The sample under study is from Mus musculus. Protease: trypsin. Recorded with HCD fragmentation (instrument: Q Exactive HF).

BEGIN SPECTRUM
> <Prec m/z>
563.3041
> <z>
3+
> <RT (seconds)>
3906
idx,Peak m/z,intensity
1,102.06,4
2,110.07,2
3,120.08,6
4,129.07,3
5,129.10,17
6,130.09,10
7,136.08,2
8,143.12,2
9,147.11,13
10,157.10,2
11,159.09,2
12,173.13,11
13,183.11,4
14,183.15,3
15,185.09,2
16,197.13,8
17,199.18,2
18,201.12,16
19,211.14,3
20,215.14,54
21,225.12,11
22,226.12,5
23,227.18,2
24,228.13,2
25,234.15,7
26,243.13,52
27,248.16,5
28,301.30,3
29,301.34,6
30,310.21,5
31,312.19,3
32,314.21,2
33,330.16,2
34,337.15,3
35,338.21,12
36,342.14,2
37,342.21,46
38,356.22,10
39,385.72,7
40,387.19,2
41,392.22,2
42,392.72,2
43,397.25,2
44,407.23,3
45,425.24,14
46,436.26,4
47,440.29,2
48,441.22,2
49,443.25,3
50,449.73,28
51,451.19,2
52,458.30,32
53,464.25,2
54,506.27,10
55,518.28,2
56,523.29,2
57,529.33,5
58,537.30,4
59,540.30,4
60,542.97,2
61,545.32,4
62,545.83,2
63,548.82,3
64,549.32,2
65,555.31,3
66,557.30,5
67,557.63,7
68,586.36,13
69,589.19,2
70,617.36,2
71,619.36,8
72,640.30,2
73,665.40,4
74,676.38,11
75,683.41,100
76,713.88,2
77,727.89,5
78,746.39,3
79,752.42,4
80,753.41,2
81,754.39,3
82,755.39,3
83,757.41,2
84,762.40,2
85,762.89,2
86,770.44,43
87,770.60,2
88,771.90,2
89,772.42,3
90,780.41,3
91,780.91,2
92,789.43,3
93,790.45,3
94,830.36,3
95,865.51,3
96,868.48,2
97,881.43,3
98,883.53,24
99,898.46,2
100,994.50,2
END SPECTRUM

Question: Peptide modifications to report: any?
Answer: No, there is none to report.

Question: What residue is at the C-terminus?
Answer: Lysine, i.e. K.

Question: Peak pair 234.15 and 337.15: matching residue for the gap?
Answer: The step is 103.00; cysteine (C) has residue mass 103.01 and matches it.

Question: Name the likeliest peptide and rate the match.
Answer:
1) RRIMPEDIIINCSK, 0.99

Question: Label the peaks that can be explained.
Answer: 102.06 -> immonium E, 129.10 -> y1-H2O, 130.09 -> y1-NH3, 147.11 -> y1, 234.15 -> y2, 337.15 -> y3, 392.22 -> b6++, 441.22 -> b7-NH3++, 449.73 -> b7++, 451.19 -> y4, 506.27 -> b8++, 540.30 -> b4-NH3, 557.30 -> precursor-H2O+++, 557.63 -> precursor-NH3+++, 619.36 -> b10++, 676.38 -> b11++, 727.89 -> b12++, 757.41 -> y13-H2O++, 762.40 -> b13-H2O++, 762.89 -> b13-NH3++, 790.45 -> y7, 881.43 -> b7-NH3, 898.46 -> b7
Probable second peptide in the scan: ELLSPGAPLTK, 2+, precursor 563.33. Ions: 243.13 -> b2, 248.16 -> y2, 356.22 -> b3, 443.25 -> b4, 458.30 -> y4, 529.33 -> y5, 586.36 -> y6, 683.41 -> y7, 770.44 -> y8, 883.53 -> y9